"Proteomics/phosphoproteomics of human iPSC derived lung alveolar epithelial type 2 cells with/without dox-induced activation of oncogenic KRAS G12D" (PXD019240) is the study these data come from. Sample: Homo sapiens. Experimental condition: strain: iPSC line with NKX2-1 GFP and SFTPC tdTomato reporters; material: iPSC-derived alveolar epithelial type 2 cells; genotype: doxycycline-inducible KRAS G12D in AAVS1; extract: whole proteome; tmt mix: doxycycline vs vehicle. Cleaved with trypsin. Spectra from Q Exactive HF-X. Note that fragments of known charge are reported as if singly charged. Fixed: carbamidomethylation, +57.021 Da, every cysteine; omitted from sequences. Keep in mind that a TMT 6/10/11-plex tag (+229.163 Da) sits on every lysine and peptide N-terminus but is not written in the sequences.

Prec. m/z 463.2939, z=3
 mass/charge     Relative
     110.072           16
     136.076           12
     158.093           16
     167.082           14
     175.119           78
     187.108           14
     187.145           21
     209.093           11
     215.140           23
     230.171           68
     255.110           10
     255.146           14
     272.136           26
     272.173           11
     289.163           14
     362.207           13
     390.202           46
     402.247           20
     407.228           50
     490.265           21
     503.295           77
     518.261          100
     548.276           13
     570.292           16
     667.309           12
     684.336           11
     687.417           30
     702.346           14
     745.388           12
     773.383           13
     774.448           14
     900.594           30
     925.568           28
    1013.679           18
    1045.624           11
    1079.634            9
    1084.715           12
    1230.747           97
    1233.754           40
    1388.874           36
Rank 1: IAKELAER [0.99]
Modified residues: only the fixed ones | Monoisotopic mass: 1386.8600 Da | Precursor error: -0.1 ppm | Matched intensity: 21% | Bond coverage: 5 of 7 | Observed mass: 1386.860 Da
Fragment annotation:
- 175.119: y1
- 1045.624: y7
- 900.594: b4
- 1013.679: b5
- 1084.715: b6
- 158.093: y1-NH3
- 230.171: cleaved tag